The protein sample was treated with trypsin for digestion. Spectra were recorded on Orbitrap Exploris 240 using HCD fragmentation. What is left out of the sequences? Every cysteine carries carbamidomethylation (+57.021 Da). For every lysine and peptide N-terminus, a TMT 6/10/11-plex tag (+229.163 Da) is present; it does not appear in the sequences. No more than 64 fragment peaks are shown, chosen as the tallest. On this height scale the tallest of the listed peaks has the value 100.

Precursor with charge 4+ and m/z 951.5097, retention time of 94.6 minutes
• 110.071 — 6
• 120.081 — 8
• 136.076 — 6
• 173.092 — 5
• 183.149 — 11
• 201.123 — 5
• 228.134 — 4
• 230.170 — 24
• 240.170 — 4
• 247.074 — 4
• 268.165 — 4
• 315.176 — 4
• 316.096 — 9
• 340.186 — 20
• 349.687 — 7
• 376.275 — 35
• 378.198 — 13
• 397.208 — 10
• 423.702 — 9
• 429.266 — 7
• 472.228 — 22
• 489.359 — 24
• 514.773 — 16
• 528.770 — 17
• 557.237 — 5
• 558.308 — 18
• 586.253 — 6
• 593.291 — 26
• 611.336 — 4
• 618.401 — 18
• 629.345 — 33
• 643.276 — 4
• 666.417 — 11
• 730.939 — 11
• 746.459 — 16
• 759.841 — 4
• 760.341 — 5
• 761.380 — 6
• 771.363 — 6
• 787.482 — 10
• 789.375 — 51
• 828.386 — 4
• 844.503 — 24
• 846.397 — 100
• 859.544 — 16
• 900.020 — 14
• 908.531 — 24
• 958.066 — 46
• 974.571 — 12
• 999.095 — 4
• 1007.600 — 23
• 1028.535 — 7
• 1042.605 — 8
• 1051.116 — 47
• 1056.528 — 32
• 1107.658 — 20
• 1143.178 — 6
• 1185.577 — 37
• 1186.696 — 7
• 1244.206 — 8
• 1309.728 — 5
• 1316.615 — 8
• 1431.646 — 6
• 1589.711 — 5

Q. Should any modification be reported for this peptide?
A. None.

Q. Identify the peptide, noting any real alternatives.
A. AQEACGPLEMDSALSVVQNLEKDLQEIK
Probability: 0.99

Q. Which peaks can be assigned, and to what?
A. 201.123 [int. LS] | 228.134 [int. VQ] | 230.170 [cleaved tag] | 247.074 [int. MD] | 268.165 [int. GPL] | 340.186 [int. PLE] | 376.275 [y1] | 397.208 [int. GPLE] | 429.266 [b2] | 489.359 [y2] | 558.308 [b3] | 586.253 [int. PLEMD] | 611.336 [b4-H2O] | 618.401 [y3] | 629.345 [b4] | 666.417 [y7++] | 730.939 [y8++] | 746.459 [y4] | 761.380 [a5] | 771.363 [b5-H2O] | 787.482 [y9++] | 789.375 [b5] | 828.386 [b6-H2O] | 844.503 [y10++] | 846.397 [b6] | 859.544 [y5] | 900.020 [y11-NH3++] | 908.531 [y11++] | 958.066 [y12++] | 974.571 [y6] | 999.095 [y13-NH3++] | 1007.600 [y13++] | 1028.535 [a8] | 1042.605 [y14-NH3++] | 1051.116 [y14++] | 1056.528 [b8] | 1107.658 [y15++] | 1143.178 [y16++] | 1185.577 [b9] | 1186.696 [y17++] | 1244.206 [y18++] | 1309.728 [y19++] | 1316.615 [b10] | 1431.646 [b11] | 1589.711 [b13]

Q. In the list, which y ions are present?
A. y1, y2, y3, y4, y5, y6, y7, y8, y9, y10, y11, y12, y13, y14, y15, y16, y17, y18 and y19.

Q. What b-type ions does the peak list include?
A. b2, b3, b4, b5, b6, b8, b9, b10, b11 and b13.

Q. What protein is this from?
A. Talin-1 (Tln1, P26039), residues 1041 to 1068.